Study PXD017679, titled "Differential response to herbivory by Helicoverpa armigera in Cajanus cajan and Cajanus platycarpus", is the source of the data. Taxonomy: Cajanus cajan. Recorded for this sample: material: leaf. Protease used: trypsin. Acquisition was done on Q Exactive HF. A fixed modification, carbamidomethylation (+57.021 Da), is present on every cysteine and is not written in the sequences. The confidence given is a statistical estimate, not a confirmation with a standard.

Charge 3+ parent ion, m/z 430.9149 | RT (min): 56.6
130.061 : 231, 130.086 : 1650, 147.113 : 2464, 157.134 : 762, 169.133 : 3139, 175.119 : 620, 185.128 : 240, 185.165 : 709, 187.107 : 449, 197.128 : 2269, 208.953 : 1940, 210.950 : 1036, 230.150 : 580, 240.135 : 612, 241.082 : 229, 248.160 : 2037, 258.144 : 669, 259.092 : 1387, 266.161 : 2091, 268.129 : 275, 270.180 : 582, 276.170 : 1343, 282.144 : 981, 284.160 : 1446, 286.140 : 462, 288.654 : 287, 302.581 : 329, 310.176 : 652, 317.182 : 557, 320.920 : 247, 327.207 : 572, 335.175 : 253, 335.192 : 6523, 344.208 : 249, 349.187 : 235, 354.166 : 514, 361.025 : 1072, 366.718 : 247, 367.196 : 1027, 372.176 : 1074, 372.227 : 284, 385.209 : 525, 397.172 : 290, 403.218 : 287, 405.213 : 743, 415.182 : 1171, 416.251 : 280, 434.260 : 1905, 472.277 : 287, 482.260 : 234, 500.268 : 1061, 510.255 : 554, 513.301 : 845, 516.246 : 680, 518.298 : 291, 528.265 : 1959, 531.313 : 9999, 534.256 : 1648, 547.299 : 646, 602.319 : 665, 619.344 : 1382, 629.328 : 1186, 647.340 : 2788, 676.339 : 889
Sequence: FKEEIIPVSTK, probability 99%
Mods: none | Elemental formula: C60H99N13O18 | Monoisotopic mass: 1289.7231 Da | Precursor error: -0.2 ppm | Intensity explained: 72% | Bonds covered: 9 of 10 | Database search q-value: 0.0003 | From protein: acetyl-CoA C-acyltransferase (KK1_011941, A0A151TF80) | Taxon: Cajanus cajan | Order not fixed by the main ion series: F1-K2
Peak identities: {"130.086": "y(1)-NH3", "147.113": "y(1)", "169.133": "internal PV-CO", "187.107": "internal VS", "197.128": "internal PV", "230.150": "y(2)-H2O", "240.135": "internal KE-H2O", "241.082": "internal EE-H2O", "248.160": "y(2)", "258.144": "internal KE", "259.092": "internal EE", "266.161": "y(5)++", "276.170": "b(2)", "284.160": "internal PVS", "317.182": "y(3)-H2O", "335.192": "y(3)", "354.166": "internal EEI-H2O", "372.176": "internal EEI", "385.209": "internal PVST", "405.213": "b(3)", "416.251": "y(4)-H2O", "434.260": "y(4)", "500.268": "internal KEEI", "513.301": "y(5)-H2O", "516.246": "b(4)-H2O", "531.313": "y(5)", "534.256": "b(4)", "619.344": "a(5)", "629.328": "b(5)-H2O", "647.340": "b(5)"}